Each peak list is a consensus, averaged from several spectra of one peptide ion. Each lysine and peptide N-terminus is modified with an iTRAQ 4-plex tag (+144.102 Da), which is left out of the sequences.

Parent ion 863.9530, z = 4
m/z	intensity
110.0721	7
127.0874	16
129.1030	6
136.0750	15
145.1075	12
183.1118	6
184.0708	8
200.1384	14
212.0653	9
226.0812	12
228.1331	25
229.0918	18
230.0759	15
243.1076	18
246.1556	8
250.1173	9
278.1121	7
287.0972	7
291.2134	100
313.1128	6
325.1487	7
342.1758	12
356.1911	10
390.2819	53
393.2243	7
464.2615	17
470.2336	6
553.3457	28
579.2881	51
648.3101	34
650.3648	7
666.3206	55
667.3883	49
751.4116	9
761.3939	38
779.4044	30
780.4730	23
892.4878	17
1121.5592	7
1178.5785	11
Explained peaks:
  291.2134 y1 +K
  390.2819 y2 +V
  553.3457 y3 +Y
  667.3883 y4 +N
  780.4730 y5 +I
  246.1556 b1 +T
  393.2243 b2 +F
  464.2615 b3 +A
  579.2881 b4 +D
  666.3206 b5 +S
  779.4044 b6 +I
  892.4878 b7 +L
  1121.5592 b9 +ND
  1178.5785 b10 +G
  650.3648 y4-NH3
  648.3101 b5-H2O
  761.3939 b6-H2O
  751.4116 a6
  200.1384 LN-CO internal
  228.1331 LN internal
  229.0918 NN internal
  230.0759 ND internal
  243.1076 QN internal
  250.1173 NY-CO internal
  278.1121 NY internal
  287.0972 NDG internal
  342.1758 INN internal
  356.1911 NIQ internal
  470.2336 NNIQ internal
  136.0750 Imm-Y
  145.1075 tag ion
Peptide matches:
#1 TFADSILNDGINNIQNINQNDTLINYVK (0.99)
Mods: only the fixed ones
Monoisotopic mass: 3451.7827 Da
Explained intensity: 90%
Residues the ladder does not order: N8-D9, I11-L23

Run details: The sample material stems from Plasmodium falciparum. These are HCD spectra.